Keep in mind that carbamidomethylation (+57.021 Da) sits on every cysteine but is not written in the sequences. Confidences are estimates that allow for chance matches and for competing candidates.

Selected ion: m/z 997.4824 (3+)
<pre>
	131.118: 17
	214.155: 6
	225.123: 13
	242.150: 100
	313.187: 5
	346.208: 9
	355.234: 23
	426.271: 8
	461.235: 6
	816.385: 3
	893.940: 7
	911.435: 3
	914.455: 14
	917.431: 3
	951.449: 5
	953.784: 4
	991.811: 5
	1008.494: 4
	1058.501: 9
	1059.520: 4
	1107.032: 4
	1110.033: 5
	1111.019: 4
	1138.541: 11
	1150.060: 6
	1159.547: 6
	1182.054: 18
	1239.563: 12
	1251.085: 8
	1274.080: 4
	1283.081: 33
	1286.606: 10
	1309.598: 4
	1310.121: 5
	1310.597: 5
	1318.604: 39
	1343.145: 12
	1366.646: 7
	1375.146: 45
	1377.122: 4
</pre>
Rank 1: IQIASDSGGM[Oxidation]LDRPCTLTGSPENIDQAK 99%
PTMs: oxidation on M10
Calculated monoisotopic mass: 2989.4121 Da
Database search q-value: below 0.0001
Neutral mass: 2989.425 Da
Stretches of unproven order: I1-Q2, G9-L11, R13-L17, G19-S20, P21-I24, Q26-K28
Fragment ions:
ion	m/z
y3+	346.208
y4+	461.235
y8+	914.455
y10+	1058.501
y11+	1159.547
y16++	893.940
y17++	951.449
y20++	1110.033
y21++	1138.541
y22++	1182.054
y23++	1239.563
y24++	1283.081
y25++	1318.604
y26++	1375.146
b2+	242.150
b3+	355.234
b4+	426.271
y22-CH4SO++	1150.060
y24-CH4SO++	1251.085
y24-H2O++	1274.080
y25-CH4SO++	1286.606
y25-H2O++	1309.598
y26-CH4SO++	1343.145
y26-NH3++	1366.646
b2-NH3+	225.123
a2+	214.155
p-NH3+++	991.811
internal QIA	313.187

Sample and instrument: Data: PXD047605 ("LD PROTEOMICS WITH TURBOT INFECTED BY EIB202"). This one is from Scophthalmus maximus. The sample was digested using trypsin. Instrument used: Q Exactive HF. Fragmentation used: HCD.